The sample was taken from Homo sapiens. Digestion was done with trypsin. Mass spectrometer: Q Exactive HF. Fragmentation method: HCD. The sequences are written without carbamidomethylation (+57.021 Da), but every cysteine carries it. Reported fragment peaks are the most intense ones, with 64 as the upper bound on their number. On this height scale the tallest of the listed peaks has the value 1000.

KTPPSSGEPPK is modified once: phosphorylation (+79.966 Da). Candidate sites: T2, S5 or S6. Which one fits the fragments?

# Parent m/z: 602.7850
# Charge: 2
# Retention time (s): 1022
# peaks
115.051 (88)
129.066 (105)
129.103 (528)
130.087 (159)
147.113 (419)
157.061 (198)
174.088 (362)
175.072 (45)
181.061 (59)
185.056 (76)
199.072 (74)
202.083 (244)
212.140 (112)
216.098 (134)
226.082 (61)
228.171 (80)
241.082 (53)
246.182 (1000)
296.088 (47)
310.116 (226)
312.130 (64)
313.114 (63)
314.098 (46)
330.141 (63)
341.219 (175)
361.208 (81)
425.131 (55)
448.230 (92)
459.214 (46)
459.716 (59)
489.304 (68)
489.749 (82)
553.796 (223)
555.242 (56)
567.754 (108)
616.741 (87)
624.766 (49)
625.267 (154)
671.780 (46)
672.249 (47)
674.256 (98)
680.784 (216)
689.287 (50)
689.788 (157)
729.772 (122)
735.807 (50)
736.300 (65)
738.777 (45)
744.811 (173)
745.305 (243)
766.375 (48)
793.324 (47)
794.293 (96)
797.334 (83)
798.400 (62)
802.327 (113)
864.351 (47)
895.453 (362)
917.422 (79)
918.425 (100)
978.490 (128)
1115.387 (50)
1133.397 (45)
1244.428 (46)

It is on T2, making the peptide KT(+79.97)PPSSGEPPK. T2 accounts for b2 at 310.116, y9^2 at 448.230 and y9 at 895.453, which S5 cannot do. The observation of b2 at 310.116, y9^2 at 448.230 and y9 at 895.453 is consistent with T2 and inconsistent with S6.

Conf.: confident
Matched peaks: y1-H2O = 129.103, y1-NH3 = 130.087, y1 = 147.113, b2-H3PO4 = 212.140, b2 = 310.116, y3 = 341.219, y9^2 = 448.230, y10-H3PO4^2 = 489.749, parent-H3PO4^2 = 553.796, internal-PPSSGE = 555.242, b8-H3PO4 = 766.375, y8 = 798.400, b8 = 864.351, y9 = 895.453, y10-H3PO4 = 978.490